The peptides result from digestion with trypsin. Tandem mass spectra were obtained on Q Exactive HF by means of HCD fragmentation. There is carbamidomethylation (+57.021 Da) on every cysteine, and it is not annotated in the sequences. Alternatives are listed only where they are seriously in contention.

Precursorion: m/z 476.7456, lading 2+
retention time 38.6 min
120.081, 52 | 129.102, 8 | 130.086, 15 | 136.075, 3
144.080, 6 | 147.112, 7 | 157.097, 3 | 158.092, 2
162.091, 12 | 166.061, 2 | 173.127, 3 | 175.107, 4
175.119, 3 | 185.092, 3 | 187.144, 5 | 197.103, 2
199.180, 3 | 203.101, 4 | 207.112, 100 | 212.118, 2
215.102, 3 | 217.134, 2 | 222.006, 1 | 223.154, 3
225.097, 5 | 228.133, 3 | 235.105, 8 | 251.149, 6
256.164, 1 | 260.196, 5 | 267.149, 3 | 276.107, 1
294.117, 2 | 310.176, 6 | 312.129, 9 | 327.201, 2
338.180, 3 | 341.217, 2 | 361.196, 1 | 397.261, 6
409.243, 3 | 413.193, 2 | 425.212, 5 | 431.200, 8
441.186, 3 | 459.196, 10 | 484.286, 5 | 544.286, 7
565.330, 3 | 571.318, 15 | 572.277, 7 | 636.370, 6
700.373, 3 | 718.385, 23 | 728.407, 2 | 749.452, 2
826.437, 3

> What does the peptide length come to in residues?
A total of 8 residues.

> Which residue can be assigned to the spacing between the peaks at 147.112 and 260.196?
Spacing 113.084 -> leucine or isoleucine (L/I), residue mass 113.084.

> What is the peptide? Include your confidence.
- SFFSSHLK (prob. 99%)

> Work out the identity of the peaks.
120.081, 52 [imm. F] | 129.102, 8 [y1-H2O+] | 130.086, 15 [y1-NH3+] | 136.075, 3 [unassigned]
144.080, 6 [unassigned] | 147.112, 7 [y1+] | 157.097, 3 [unassigned] | 158.092, 2 [unassigned]
162.091, 12 [unassigned] | 166.061, 2 [unassigned] | 173.127, 3 [unassigned] | 175.107, 4 [unassigned]
175.119, 3 [unassigned] | 185.092, 3 [unassigned] | 187.144, 5 [unassigned] | 197.103, 2 [int SH-CO]
199.180, 3 [unassigned] | 203.101, 4 [unassigned] | 207.112, 100 [a2+] | 212.118, 2 [unassigned]
215.102, 3 [unassigned] | 217.134, 2 [unassigned] | 222.006, 1 [unassigned] | 223.154, 3 [int HL-CO]
225.097, 5 [int SH] | 228.133, 3 [unassigned] | 235.105, 8 [b2+] | 251.149, 6 [int HL]
256.164, 1 [unassigned] | 260.196, 5 [y2+] | 267.149, 3 [unassigned] | 276.107, 1 [unassigned]
294.117, 2 [int SSH-H2O] | 310.176, 6 [unassigned] | 312.129, 9 [int SSH] | 327.201, 2 [unassigned]
338.180, 3 [int SHL] | 341.217, 2 [unassigned] | 361.196, 1 [unassigned] | 397.261, 6 [unassigned]
409.243, 3 [unassigned] | 413.193, 2 [unassigned] | 425.212, 5 [int SSHL] | 431.200, 8 [unassigned]
441.186, 3 [unassigned] | 459.196, 10 [int FSSH] | 484.286, 5 [y4+] | 544.286, 7 [unassigned]
565.330, 3 [unassigned] | 571.318, 15 [y5+] | 572.277, 7 [unassigned] | 636.370, 6 [unassigned]
700.373, 3 [y6-H2O+] | 718.385, 23 [y6+] | 728.407, 2 [unassigned] | 749.452, 2 [unassigned]
826.437, 3 [unassigned]